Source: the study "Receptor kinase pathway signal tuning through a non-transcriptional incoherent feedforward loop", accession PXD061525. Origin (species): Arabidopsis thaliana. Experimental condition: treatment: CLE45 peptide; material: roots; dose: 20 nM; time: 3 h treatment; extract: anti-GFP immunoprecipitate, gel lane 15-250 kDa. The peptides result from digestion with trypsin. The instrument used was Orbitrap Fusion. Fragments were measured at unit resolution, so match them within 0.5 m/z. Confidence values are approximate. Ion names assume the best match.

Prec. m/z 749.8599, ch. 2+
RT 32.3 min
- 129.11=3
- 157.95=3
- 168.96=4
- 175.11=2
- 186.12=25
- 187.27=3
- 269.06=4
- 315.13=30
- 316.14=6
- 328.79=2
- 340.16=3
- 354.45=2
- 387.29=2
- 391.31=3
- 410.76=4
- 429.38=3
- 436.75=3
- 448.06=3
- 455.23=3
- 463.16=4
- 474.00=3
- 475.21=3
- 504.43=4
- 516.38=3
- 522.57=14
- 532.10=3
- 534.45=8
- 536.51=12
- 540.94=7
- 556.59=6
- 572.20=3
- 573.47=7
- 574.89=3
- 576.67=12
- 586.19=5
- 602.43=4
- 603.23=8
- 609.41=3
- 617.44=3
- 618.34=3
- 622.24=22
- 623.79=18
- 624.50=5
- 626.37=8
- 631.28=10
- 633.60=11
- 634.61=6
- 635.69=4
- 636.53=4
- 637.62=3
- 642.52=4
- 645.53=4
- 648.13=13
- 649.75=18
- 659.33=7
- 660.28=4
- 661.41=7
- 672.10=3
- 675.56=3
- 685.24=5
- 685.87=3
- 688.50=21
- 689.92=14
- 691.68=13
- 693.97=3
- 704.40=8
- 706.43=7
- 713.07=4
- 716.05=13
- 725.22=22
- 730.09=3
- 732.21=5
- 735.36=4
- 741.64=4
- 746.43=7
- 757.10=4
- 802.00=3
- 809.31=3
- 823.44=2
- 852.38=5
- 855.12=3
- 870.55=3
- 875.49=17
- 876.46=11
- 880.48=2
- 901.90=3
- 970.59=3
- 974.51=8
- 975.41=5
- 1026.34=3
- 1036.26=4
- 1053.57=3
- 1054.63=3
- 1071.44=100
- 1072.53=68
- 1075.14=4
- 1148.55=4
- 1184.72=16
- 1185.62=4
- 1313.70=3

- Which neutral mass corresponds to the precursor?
  Computed: 1497.705 Da. Method: (m/z − 1.00728) × 2.

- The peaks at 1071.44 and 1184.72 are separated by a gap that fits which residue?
  The interval measures 113.28 and matches leucine or isoleucine (L/I), residue mass 113.08.

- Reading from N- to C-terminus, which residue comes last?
  R, arginine.

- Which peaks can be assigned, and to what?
  y1 at 175.11; y3 at 391.31; y5 at 617.44; y6 at 704.40; y8 at 875.49; y9 at 974.51; y10 at 1071.44; y10^2+ at 536.51; y11 at 1184.72; y12 at 1313.70; b2 at 186.12; b3 at 315.13; b6 at 624.50; y10-H2O at 1053.57; b2-NH3 at 168.96; y8 isotope at 876.46; y9 isotope at 975.41; y10 isotope at 1072.53; y11 isotope at 1185.62

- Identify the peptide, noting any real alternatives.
  NAEIPVGNSPEESR
How sure: confident
Could also be: none in contention

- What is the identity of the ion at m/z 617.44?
  m/z 617.44 represents y5, namely the last 5 residues (PEESR), charge 1+.

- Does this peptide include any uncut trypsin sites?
  None.

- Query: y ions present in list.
  y1, y3, y5, y6, y8, y9, y10, y11 and y12.

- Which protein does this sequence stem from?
  Smr domain-containing protein (AN1_LOCUS5513, A0A654EMT5), residues 78 to 91 (shared; other genes: 3).